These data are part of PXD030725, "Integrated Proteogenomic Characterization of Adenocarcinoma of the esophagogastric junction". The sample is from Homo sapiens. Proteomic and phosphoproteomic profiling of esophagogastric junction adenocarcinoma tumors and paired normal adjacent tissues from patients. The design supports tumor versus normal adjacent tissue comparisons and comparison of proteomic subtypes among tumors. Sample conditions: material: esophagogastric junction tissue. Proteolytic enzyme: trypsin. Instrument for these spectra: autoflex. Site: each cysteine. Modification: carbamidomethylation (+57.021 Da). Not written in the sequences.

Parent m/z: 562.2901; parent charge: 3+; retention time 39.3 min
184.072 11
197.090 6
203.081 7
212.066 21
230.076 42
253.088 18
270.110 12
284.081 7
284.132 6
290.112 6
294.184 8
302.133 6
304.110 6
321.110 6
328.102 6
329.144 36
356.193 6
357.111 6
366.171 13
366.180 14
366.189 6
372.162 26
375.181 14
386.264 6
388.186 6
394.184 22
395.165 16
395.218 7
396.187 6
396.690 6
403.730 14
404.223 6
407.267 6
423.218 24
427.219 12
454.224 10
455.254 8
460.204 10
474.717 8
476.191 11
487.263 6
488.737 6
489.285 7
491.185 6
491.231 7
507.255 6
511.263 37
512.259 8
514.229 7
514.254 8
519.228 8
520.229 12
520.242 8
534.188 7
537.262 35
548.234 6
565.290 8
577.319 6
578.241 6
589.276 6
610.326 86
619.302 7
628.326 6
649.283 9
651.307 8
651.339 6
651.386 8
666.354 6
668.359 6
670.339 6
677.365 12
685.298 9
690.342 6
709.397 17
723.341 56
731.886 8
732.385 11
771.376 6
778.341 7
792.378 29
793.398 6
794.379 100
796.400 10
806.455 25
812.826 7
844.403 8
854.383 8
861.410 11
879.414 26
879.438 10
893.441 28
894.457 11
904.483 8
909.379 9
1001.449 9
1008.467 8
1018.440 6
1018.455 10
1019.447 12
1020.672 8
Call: DHIPITDSPVVVQQH, probability 99%
Chemical formula: C74H117N21O24; Monoisotopic mass: 1683.8580 Da; Precursor mass error: -5.7 ppm; Intensity explained: 30%; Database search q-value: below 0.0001; Protein: Nuclear pore complex protein Nup155 (NUP155, O75694); Residues: 479-493; Species: Homo sapiens; Neutral mass: 1683.848 Da; Order taken from the database: D1-H2, P4-T6, V12-Q13, Q14-H15
Matched peaks:
253.088 → b2+
284.132 → y2+
304.110 → int TDS
356.193 → int VQQ
366.180 → b3+
394.184 → y3-H2O+
395.165 → y3-NH3+
395.218 → y7-NH3++
396.690 → b7++
403.730 → y7++
427.219 → int PITD
488.737 → b9++
511.263 → y4+
610.326 → y5+
628.326 → b12-H2O++
651.339 → y12-H2O++
677.365 → b6+
709.397 → y6+
792.378 → b7+
806.455 → y7+
861.410 → b8-H2O+
879.414 → b8+